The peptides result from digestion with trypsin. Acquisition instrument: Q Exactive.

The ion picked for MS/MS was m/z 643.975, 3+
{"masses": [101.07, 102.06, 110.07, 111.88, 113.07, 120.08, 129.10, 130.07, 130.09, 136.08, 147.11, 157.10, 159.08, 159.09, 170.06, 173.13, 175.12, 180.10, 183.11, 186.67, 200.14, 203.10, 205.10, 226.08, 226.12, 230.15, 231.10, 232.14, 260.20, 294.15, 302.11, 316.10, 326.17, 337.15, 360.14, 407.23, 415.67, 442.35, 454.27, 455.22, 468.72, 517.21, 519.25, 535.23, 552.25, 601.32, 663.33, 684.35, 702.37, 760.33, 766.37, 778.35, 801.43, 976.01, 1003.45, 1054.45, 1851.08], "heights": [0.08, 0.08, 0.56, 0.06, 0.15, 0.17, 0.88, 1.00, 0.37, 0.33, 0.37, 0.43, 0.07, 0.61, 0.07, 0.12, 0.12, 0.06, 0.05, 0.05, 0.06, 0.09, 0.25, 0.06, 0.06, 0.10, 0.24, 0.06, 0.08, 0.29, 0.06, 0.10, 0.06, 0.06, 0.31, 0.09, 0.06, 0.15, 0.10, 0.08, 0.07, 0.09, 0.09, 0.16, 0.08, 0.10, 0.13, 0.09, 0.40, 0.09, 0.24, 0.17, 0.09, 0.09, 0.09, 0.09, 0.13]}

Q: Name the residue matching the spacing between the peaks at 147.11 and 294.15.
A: Measured gap 147.04 versus residue mass 147.04: a match to methionine (M) with oxidation.

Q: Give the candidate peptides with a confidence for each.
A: [-17.0265]-QNATHKDWTVTEELM[+15.9949]K (0.99)

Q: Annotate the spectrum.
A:
m/z 147.11: y1+
m/z 294.15: y2+
m/z 407.23: y3+
m/z 766.37: y6+
m/z 226.08: b2+
m/z 535.23: b5+
m/z 663.33: b6+
m/z 778.35: b7+
m/z 129.10: y1-H2O+
m/z 130.09: y1-NH3+
m/z 230.15: y2-CH4SO+
m/z 519.25: y4-NH3+
m/z 601.32: y5-CH4SO+
m/z 702.37: y6-CH4SO+
m/z 760.33: b7-H2O+
m/z 360.14: int TEE
m/z 101.07: immonium Q
m/z 102.06: immonium E
m/z 110.07: immonium H
m/z 159.09: immonium W

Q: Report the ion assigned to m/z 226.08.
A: m/z 226.08 is assigned as b2+, that is, the first 2 residues (QN), charge 1+.

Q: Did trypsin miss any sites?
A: 1, namely after K6.

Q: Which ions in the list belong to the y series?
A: y1, y2, y3 and y6.

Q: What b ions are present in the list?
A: b2, b5, b6 and b7.